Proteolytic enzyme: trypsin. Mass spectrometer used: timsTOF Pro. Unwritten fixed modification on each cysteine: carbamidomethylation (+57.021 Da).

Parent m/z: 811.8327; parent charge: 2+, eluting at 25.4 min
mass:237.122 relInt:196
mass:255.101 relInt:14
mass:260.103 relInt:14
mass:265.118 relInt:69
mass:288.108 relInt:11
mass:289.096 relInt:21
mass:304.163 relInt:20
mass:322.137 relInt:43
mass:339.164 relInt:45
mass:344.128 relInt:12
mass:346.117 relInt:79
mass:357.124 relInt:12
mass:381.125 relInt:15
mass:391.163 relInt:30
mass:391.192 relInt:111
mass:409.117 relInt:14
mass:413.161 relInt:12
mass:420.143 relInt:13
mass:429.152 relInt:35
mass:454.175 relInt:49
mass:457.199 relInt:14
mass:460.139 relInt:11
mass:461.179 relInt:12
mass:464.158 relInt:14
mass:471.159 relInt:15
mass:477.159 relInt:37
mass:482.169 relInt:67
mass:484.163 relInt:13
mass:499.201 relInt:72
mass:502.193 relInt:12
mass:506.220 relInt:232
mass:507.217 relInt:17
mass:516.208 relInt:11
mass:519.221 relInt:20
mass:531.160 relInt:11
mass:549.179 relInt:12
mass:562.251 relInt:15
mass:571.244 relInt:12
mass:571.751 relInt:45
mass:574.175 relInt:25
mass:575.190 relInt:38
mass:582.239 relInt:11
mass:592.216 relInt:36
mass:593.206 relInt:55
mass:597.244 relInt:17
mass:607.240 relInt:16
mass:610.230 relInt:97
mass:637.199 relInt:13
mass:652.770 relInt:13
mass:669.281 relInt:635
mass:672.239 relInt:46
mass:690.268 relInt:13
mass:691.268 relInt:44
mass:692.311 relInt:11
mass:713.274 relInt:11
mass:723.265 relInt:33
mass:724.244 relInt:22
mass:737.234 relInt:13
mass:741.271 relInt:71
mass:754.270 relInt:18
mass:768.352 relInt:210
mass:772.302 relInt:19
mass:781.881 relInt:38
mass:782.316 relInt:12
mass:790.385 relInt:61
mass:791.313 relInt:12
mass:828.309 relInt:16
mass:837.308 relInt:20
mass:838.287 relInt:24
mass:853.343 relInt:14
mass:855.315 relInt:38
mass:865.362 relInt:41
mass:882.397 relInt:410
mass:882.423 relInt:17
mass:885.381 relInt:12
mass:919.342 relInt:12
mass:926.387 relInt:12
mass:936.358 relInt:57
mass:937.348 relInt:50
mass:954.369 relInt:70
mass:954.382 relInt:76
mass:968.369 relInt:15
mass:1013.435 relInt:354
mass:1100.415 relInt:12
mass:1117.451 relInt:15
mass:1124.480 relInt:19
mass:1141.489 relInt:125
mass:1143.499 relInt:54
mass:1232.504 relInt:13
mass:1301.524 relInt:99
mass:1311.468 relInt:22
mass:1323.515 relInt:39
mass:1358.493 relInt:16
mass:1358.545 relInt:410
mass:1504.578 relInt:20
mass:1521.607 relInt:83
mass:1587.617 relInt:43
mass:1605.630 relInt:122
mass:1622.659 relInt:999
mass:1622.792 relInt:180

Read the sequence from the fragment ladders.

Precursor: m/z 811.8327; charge: 2+; neutral mass: 1621.651 Da.

Series: y; read from: C-terminus; start: water plus a proton (19.018):
y2 304.163: +285.145 = a gap that could be E + R, or V + W
y3 391.192: +87.029 = S
y4 506.220: +115.028 = D
y5 669.281: +163.061 = Y
y6 768.352: +99.071 = V
y7 882.397: +114.045 = N
y8 1013.435: +131.038 = M
y9 1141.489: +128.054 = Q
y10 1301.524: +160.035 = C(+57.02)
y11 1358.545: +57.021 = G
y12 1521.607: +163.062 = Y
Remaining mass between the last y ion and MH+: 101.05 = T

We read the b series from the N-terminus, starting from a proton (1.007):
b2 265.118: +264.111 = a gap that could be T + Y
b3 322.137: +57.019 = G
b4 482.169: +160.032 = C(+57.02)
b5 610.230: +128.061 = Q
b6 741.271: +131.041 = M
b7 855.315: +114.044 = N
b8 954.382: +99.067 = V
b9 1117.451: +163.069 = Y

From these steps alone: TYGCQMNVYDS{285.145}.

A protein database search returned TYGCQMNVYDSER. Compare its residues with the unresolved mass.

The gap of 285.145 is ER, calculated 285.144.
Its calculated mass is 1621.650 Da, and the precursor gives 1621.651.

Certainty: almost certain
Fragment assignments:
a2: 237.12
b2: 265.12
CQ internal: 289.10
y2: 304.16
b3: 322.14
GCQ internal: 346.12
YGC internal: 381.13
y3: 391.19
a4: 454.18
b4-H2O: 464.16
GCQM internal: 477.16
b4: 482.17
y4: 506.22
y8++: 507.22
y9-H2O++: 562.25
y9++: 571.24
b5-H2O: 592.22
b5-NH3: 593.21
b5: 610.23
y5: 669.28
a6: 713.27
b6-H2O: 723.27
b6-NH3: 724.24
b6: 741.27
y6: 768.35
b7-H2O: 837.31
b7-NH3: 838.29
b7: 855.32
y7-NH3: 865.36
y7: 882.40
a8: 926.39
b8-H2O: 936.36
b8-NH3: 937.35
b8: 954.38
y8: 1013.44
b9-NH3: 1100.42
b9: 1117.45
y9-NH3: 1124.48
y9: 1141.49
y10: 1301.52
y11: 1358.55
y12-NH3: 1504.58
y12: 1521.61
precursor: 1622.66